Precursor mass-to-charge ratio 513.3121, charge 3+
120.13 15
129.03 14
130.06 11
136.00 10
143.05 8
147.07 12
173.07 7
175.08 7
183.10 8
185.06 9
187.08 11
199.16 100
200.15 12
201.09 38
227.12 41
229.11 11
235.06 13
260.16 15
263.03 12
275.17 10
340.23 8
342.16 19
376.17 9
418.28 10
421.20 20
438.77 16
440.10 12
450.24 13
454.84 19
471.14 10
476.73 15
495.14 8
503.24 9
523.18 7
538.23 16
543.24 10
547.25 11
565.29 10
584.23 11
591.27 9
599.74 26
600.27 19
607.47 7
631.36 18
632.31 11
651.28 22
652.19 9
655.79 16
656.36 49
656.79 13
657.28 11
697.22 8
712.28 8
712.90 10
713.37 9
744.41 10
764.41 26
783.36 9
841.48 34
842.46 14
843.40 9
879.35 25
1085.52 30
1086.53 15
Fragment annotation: 147.07 = y1, 275.17 = y2, 503.24 = y4, 631.36 = y6, 744.41 = y7, 841.48 = y8, 421.20 = y8++, 1085.52 = y10, 543.24 = y10++, 599.74 = y11++, 656.36 = y12++, 712.90 = y13++, 227.12 = b2, 340.23 = b3, 697.22 = b6, 129.03 = y1-H2O, 199.16 = a2, 842.46 = y8 isotope, 1086.53 = y10 isotope
Possible identities: {"LLLLDEPLGALDKK": "99%"}
Modifications: none
Calculated monoisotopic mass: 1536.9127 Da
Precursor error: +1.2 ppm
Share of listed intensity explained: 43%
Cleavages seen: 10 of 13
Observed mass: 1536.914 Da
Order taken from the database: D5-E6, G9-A10, L11-D12

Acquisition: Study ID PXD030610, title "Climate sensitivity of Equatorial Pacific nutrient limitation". Sample details: organism: marine plankton community; material: filtered near-surface seawater particles. Proteolysis: trypsin. The measurements were made on Orbitrap Fusion. Fragment masses are of low resolution, good to about 0.5 m/z.